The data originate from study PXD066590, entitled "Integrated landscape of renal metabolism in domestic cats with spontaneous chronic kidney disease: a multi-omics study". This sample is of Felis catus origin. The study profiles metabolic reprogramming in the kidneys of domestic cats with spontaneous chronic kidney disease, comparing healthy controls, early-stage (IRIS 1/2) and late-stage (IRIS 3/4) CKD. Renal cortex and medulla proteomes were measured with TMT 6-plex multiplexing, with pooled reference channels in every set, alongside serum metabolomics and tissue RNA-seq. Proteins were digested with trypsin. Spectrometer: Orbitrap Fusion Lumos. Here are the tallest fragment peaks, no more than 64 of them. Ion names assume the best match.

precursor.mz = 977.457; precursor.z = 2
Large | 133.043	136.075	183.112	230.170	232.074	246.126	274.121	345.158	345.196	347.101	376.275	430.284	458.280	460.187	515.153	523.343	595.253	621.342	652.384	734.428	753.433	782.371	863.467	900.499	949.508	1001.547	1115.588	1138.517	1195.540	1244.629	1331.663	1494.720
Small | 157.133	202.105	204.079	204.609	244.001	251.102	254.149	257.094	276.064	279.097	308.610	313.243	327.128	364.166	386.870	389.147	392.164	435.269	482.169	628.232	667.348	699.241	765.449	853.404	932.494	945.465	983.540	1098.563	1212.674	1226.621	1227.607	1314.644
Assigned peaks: 376.275 [y1 +K(tmt)] | 523.343 [y2 +F] | 652.384 [y3 +E] | 753.433 [y4 +T] | 900.499 [y5 +F] | 1001.547 [y6 +T] | 1115.588 [y7 +N] | 1244.629 [y8 +E] | 1331.663 [y9 +S] | 1494.720 [y10 +Y] | 274.121 [b2 +LC(cam)] | 345.158 [b3 +A] | 460.187 [b4 +D] | 983.540 [y6-18] | 1098.563 [y7-17] | 1226.621 [y8-18] | 1227.607 [y8-17] | 1314.644 [y9-17] | 246.126 [a2] | 204.079 [int. C(cam)A-28] | 232.074 [int. C(cam)A] | 251.102 [int. YS] | 279.097 [int. DY] | 347.101 [int. C(cam)AD] | 133.043 [imm C(cam)] | 136.075 [imm Y] | 230.170 [tag ion]
Call: LC(cam)ADYSENTFTEFK(tmt) (secure, 99%)
Chemical formula: C84[13C]4H129N18[15N]O29S
Theoretical neutral mass: 1952.9029 Da
Intensity explained: 58%
Bond coverage: 12 of 13
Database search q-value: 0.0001